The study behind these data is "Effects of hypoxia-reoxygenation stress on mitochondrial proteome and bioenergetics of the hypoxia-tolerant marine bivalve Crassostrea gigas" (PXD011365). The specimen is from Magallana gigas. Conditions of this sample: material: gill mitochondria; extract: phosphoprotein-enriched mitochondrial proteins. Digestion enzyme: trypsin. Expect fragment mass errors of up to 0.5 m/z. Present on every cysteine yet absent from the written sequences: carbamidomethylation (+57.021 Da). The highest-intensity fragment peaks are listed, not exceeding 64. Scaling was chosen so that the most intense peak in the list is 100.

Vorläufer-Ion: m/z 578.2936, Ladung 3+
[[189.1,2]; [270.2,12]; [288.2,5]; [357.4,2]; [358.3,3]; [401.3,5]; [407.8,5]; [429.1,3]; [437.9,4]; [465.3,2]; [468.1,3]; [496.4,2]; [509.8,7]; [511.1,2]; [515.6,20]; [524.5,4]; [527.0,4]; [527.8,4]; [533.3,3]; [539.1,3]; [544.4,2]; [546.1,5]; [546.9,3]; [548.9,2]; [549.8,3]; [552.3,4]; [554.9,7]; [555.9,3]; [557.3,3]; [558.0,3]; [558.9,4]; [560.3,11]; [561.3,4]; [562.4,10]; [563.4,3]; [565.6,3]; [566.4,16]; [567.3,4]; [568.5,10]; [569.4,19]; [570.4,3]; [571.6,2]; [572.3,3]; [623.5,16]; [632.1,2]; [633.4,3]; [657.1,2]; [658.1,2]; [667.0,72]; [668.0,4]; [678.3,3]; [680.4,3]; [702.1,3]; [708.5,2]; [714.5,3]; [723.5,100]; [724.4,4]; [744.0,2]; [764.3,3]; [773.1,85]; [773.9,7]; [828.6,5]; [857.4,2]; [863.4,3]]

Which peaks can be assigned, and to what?
b2 189.1
b3-H2O 270.2
b3 288.2
b4 401.3
y8++ 465.3
y14+++ 515.6
b6-H2O 557.3
y11++ 623.5
y12++ 667.0
y13++ 723.5
y14++ 773.1

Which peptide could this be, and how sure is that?
1. STVLSSNDDNKQPTVK | 0.99

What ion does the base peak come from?
That's y13++ at m/z 723.5, in other words the last 13 residues (LSSNDDNKQPTVK), charge 2+.